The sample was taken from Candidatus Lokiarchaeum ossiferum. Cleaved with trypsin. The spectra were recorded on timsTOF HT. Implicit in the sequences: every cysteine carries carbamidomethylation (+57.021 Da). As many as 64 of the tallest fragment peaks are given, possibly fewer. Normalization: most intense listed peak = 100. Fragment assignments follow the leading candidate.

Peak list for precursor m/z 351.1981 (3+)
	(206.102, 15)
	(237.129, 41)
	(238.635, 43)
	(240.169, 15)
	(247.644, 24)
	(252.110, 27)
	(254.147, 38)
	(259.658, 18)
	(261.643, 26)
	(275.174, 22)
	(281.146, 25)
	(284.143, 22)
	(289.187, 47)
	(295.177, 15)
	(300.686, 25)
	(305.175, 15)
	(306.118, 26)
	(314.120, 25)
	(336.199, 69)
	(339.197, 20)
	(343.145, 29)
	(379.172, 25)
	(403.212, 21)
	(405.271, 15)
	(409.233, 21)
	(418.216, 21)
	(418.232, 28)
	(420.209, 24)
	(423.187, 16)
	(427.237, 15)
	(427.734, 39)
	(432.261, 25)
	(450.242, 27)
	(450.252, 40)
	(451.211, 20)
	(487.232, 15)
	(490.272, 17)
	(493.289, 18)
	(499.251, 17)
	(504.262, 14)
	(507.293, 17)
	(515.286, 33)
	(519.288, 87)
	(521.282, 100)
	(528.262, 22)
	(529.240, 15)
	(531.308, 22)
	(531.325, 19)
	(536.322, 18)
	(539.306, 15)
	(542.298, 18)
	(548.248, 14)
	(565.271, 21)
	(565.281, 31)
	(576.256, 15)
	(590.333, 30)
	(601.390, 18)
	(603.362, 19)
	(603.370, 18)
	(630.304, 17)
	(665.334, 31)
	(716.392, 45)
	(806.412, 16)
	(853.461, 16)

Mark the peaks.
y3 +AAK	289.187
y4 +E	418.232
y5 +L	531.308
y7 +NA	716.392
y8 +H	853.461
y8++	427.237
b3 +VVH	336.199
b4 +N	450.242
b5 +A	521.282
b5-NH3	504.262
a5	493.289

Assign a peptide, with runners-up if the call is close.
VVHNALEAAK [0.95]

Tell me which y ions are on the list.
y3, y4, y5, y7 and y8.

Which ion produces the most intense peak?
m/z 521.282, ion b5, the first 5 residues (VVHNA), charge 1+.